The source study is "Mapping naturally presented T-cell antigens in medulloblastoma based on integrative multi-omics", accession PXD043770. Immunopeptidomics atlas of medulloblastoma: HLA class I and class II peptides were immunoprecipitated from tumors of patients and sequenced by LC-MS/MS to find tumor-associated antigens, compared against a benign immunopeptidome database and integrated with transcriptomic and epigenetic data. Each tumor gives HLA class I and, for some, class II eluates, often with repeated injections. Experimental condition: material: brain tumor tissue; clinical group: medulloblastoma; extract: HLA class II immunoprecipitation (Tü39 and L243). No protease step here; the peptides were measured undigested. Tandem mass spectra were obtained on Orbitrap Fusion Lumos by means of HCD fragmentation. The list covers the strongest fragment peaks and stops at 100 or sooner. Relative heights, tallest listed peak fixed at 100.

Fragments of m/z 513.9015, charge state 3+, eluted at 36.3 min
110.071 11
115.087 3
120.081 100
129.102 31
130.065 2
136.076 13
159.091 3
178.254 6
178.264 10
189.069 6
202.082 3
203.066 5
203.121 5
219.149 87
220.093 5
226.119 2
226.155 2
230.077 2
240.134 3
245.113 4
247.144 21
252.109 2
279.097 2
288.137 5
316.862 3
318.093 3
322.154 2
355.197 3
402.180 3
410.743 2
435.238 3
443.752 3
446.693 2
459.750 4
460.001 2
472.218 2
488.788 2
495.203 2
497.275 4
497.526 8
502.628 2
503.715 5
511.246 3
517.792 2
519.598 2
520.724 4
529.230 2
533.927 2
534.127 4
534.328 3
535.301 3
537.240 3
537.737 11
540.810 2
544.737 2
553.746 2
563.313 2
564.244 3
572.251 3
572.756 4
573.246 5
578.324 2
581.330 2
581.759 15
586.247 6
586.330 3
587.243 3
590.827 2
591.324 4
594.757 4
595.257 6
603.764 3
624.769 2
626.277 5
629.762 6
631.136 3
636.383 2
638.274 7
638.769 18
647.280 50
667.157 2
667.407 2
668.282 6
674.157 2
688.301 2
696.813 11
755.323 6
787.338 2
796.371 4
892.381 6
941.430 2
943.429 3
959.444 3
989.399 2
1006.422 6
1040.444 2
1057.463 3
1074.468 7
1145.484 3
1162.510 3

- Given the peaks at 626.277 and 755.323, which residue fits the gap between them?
  Gap of 129.046 observed, consistent with residue mass 129.043 for glutamate (E).

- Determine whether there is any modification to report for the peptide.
  No reportable modification.

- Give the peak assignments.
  {"220.093": "y2", "626.277": "y5", "755.323": "y6", "892.381": "y7", "446.693": "y7²⁺", "1006.422": "y8", "503.715": "y8²⁺", "1162.510": "y10", "581.759": "y10²⁺", "647.280": "y11²⁺", "696.813": "y12²⁺", "247.144": "b2", "202.082": "y2-H2O", "203.066": "y2-NH3", "318.093": "y3-NH3", "989.399": "y8-NH3", "495.203": "y8-NH3²⁺", "544.737": "y9-NH3²⁺", "1145.484": "y10-NH3", "572.756": "y10-H2O²⁺", "573.246": "y10-NH3²⁺", "638.274": "y11-H2O²⁺", "638.769": "y11-NH3²⁺", "688.301": "y12-NH3²⁺", "219.149": "a2", "189.069": "int. MG", "230.077": "int. DN", "252.109": "int. NH", "279.097": "int. YD", "288.137": "int. VMG", "402.180": "int. MGVN", "110.071": "imm(H)", "120.081": "imm(F)", "136.076": "imm(Y)"}

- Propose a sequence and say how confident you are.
  FVMGVNHEKYDNS
Conf.: very high
Alternative assignments: -